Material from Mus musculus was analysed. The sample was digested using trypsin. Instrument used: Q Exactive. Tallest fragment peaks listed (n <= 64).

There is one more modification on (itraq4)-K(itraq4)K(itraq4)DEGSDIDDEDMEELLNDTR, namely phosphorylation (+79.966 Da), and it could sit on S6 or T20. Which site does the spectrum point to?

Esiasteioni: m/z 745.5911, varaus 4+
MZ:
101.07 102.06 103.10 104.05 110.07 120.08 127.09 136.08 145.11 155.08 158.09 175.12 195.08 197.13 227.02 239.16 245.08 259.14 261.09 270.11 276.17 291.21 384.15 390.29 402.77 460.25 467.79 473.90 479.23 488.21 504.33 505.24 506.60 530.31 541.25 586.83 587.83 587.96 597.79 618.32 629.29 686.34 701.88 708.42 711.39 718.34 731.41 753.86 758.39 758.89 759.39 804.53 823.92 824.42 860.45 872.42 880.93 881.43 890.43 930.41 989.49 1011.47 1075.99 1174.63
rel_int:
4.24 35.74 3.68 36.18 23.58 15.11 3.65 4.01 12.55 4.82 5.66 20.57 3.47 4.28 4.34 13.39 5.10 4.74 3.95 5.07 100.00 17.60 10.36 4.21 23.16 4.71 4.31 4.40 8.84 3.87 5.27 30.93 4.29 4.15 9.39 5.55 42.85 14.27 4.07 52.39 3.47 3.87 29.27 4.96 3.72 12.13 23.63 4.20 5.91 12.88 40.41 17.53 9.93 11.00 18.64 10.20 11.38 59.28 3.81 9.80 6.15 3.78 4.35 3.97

The modification lies on S6, hence (itraq4)-K(itraq4)K(itraq4)DEGS(ph)DIDDEDMEELLNDTR. The ions y_2+ at 276.17, y_4+ at 505.24 and y_5+ at 618.32 fit S6 and not T20.

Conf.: 0.99
What each peak is: 276.17 [y_2+], 881.43 [b_12-H3PO4++], 618.32 [y_5+], 587.83 [b_7-H3PO4++], 759.39 [b_10-H3PO4++], 104.05 [M immonium], 102.06 [E immonium], 505.24 [y_4+], 701.88 [b_9-H3PO4++], 731.41 [y_6+], 402.77 [b_3++], 175.12 [y_1+], 860.45 [y_7+], 804.53 [b_3+], 145.11 [tag ion], 824.42 [b_11-H3PO4++ iso1], 823.92 [b_11-H3PO4++], 930.41 [b_12++], 989.49 [y_8+], 158.09 [y_1-NH3+], 245.08 [internal DE], 259.14 [y_2-NH3+], 1075.99 [b_15-H3PO4++], 530.31 [b_6-H3PO4++], 1174.63 [b_7-H3PO4+], 261.09 [internal ME], 488.21 [y_4-NH3+], 1011.47 [b_14-H3PO4++]